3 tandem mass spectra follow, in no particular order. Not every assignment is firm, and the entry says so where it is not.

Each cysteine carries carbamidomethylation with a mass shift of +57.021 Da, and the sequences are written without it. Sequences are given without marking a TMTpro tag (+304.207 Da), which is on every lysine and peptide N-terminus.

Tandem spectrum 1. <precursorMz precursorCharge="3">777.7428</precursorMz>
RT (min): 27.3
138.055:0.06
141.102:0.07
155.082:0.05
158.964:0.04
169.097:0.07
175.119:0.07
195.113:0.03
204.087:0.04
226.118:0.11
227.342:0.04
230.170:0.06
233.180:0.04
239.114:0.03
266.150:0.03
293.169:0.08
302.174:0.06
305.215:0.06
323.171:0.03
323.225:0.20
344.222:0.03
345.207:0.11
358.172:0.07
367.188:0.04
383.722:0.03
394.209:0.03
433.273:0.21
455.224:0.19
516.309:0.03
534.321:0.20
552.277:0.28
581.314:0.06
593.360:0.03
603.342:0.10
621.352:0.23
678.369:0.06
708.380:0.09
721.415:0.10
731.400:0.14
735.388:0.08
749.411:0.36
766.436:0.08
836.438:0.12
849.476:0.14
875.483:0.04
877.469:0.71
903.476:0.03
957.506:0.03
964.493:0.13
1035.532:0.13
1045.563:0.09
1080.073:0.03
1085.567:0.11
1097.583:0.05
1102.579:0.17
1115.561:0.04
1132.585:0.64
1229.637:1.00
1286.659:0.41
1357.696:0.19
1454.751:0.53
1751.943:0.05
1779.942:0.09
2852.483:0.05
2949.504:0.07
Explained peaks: y4 at 358.17, y5 at 455.22, y6 at 552.28, y7 at 708.38, y8 at 836.44, y9 at 964.49, y10 at 1035.53, y11 at 1132.59, y12 at 1229.64, y13 at 1286.66, y14 at 1357.70, y15 at 1454.75, b1 at 433.27, b2 at 534.32, b3 at 621.35, b4 at 749.41, b5 at 877.47, b7 at 1045.56, b8 at 1102.58, b14 at 1779.94, y11-NH3 at 1115.56, b2-H2O at 516.31, b3-H2O at 603.34, b4-H2O at 731.40, a3 at 593.36, a4 at 721.42, a5 at 849.48, a14 at 1751.94, int(PA-CO) at 141.10, int(GP) at 155.08, int(PA) at 169.10, int(PP) at 195.11, int(QP) at 226.12, int(PPA) at 266.15, int(PPQ) at 323.17, int(PPAQ) at 394.21, int(PAQQR) at 581.31, int(PPAQQR) at 678.37, cleaved tag at 305.22
Best match: QTSQQPAGPPAQQRPPPQGG (confident)
Specificity: one end was not made by the enzyme

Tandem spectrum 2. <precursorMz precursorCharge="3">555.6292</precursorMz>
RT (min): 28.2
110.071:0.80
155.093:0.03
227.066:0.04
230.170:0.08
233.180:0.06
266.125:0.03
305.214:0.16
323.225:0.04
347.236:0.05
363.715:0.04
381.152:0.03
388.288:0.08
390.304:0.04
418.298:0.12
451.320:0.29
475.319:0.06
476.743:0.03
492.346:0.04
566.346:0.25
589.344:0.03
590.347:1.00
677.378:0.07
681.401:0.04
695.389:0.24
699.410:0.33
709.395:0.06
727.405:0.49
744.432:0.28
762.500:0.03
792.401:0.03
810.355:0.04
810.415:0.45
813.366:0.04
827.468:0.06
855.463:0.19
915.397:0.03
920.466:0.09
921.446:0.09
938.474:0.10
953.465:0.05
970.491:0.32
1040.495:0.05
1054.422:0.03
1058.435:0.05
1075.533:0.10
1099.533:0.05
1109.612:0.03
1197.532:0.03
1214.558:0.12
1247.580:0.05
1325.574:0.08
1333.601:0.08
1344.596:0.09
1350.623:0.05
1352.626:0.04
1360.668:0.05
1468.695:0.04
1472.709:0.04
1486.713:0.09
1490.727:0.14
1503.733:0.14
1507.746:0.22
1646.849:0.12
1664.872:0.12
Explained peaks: y1 at 451.32, y2 at 566.35, y3 at 695.39, y4 at 810.42, y5 at 938.47, y6 at 1075.53, y8 at 1247.58, b1 at 418.30, b2 at 475.32, b3 at 590.35, b4 at 727.41, b5 at 855.46, b6 at 970.49, b7 at 1099.53, b8 at 1214.56, y3-H2O at 677.38, y4-H2O at 792.40, y5-H2O at 920.47, y5-NH3 at 921.45, b4-H2O at 709.40, b6-NH3 at 953.47, b6-H2O^2 at 476.74, b8-NH3 at 1197.53, a1 at 390.30, a4 at 699.41, a5 at 827.47, p at 1664.87, int(HQ) at 266.13, int(DHQ) at 381.15, immonium H at 110.07, cleaved tag at 305.21
Best match: IGDHQDEDK (confident)
Specificity: one end was not made by the enzyme

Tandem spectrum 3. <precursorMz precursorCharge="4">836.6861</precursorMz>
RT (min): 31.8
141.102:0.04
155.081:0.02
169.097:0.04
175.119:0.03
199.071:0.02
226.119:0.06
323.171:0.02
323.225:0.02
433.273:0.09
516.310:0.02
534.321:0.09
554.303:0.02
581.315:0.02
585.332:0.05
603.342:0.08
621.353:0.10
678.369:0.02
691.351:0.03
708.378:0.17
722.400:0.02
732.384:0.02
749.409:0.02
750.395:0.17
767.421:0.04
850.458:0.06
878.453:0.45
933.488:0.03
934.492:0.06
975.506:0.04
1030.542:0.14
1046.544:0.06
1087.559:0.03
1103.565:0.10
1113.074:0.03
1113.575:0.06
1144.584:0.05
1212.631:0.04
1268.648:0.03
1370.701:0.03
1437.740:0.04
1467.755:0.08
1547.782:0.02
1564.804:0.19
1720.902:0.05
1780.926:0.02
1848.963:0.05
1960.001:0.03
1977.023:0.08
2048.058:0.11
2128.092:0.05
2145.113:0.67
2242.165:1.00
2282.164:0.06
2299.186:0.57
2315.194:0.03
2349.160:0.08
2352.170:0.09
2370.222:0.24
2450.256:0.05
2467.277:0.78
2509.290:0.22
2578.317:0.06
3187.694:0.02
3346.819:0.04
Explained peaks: y1 at 175.12, y5 at 554.30, y7 at 708.38, y9 at 933.49, y10 at 1030.54, y11 at 1087.56, y12 at 1144.58, b1 at 433.27, b2 at 534.32, b3 at 621.35, b4 at 750.40, b5 at 878.45, b6 at 975.51, b7 at 1046.54, b8 at 1103.57, b14 at 1780.93, y7-NH3 at 691.35, b2-H2O at 516.31, b3-H2O at 603.34, b4-H2O at 732.38, a4 at 722.40, a5 at 850.46, int(PAG) at 226.12, int(PPQ) at 323.17, int(PAQQR) at 581.32, int(PPAQQR) at 678.37
Best match: QTSQ[+0.9840]QPAGPPAQQRPPPQGGPPQPGPGPQR (tentative) or QTSQQPAGPPAQQRPPPQ[+0.9840]GGPPQPGPGPQR (doubtful) or QTSQQ[+0.9840]PAGPPAQQRPPPQGGPPQPGPGPQR (doubtful)

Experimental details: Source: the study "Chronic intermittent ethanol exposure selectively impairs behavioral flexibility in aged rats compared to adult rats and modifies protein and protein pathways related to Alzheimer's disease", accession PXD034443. The origin of the sample is Rattus norvegicus. The enzyme used for digestion was trypsin. The spectra were recorded on Q Exactive HF.